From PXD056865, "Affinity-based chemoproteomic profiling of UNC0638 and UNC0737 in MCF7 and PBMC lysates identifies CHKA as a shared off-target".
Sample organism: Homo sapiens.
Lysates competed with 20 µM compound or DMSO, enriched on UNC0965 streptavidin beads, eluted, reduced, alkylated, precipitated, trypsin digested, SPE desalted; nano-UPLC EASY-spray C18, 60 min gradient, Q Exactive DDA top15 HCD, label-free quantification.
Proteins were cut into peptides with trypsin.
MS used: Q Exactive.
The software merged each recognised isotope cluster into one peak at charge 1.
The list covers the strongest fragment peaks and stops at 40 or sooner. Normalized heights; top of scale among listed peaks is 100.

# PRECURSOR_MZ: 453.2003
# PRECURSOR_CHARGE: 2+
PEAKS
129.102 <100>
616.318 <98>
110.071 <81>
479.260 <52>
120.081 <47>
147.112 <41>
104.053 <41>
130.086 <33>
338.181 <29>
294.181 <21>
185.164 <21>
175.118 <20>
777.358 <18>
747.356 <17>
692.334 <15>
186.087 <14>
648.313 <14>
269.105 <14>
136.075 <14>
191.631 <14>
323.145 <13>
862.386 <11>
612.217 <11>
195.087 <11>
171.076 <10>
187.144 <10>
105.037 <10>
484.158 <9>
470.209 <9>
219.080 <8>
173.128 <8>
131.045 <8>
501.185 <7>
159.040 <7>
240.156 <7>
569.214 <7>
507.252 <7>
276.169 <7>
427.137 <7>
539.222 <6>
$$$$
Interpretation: [Carbamyl]-DMHGQFK
Reliability: high, 90%
Modified residues: carbamylation on the N-terminus
Molecular formula: C38H56N12O12S
Bond coverage: 6 of 6
Protein match: Protein transport protein Sec23A (SEC23A, Q15436)
Location: 393-399
Precursor neutral mass: 904.386 Da
Peak assignments:
104.053	imm. M
110.071	imm. H
120.081	imm. F
129.102	y1-H2O
130.086	y1-NH3
131.045	a1
147.112	y1
159.040	b1
186.087	GQ internal
195.087	HG internal
269.105	MH internal
276.169	y2-H2O
294.181	y2
323.145	HGQ internal
427.137	b3
479.260	y4
484.158	b4
612.217	b5
616.318	y5
747.356	y6